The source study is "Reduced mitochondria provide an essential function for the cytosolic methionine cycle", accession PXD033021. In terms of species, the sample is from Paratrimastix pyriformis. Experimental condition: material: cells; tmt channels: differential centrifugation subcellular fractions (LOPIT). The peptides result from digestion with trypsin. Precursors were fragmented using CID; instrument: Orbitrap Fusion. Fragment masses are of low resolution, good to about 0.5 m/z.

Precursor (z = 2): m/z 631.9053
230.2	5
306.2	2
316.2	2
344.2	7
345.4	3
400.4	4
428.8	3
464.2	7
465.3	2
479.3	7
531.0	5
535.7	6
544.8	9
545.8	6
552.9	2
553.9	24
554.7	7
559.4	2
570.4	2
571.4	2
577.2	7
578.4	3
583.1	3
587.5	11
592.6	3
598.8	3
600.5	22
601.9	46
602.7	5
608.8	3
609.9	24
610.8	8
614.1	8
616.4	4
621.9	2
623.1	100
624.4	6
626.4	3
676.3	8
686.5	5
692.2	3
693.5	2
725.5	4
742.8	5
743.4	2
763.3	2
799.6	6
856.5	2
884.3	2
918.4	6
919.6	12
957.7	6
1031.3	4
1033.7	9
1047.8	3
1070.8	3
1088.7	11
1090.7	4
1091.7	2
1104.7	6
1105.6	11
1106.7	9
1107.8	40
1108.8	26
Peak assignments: y(2) = 306.2 | y(4) = 464.2 | y(4)+i = 465.3 | b(6)^2 = 544.8 | y(5) = 577.2 | y(5)+i = 578.4 | b(1) = 587.5 | prec-H2O^2 = 623.1 | y(6) = 676.3 | b(2) = 686.5 | b(3) = 799.6 | b(4) = 856.5 | b(5) = 957.7 | b(6)-H2O = 1070.8 | b(6) = 1088.7
Possible peptides:
#1 [TMT6plex]-K[TMT6plex]VIGTMR - firm, 99%
Mods: a TMT 6/10/11-plex tag on the N-terminus and a TMT 6/10/11-plex tag on K1
Chemical formula: C50[13C]8H105N13[15N]2O13S
Calculated mass: 1261.7946 Da
Precursor mass error: +1.1 ppm
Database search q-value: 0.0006
Neutral mass: 1261.796 Da
Stretches of unproven order: none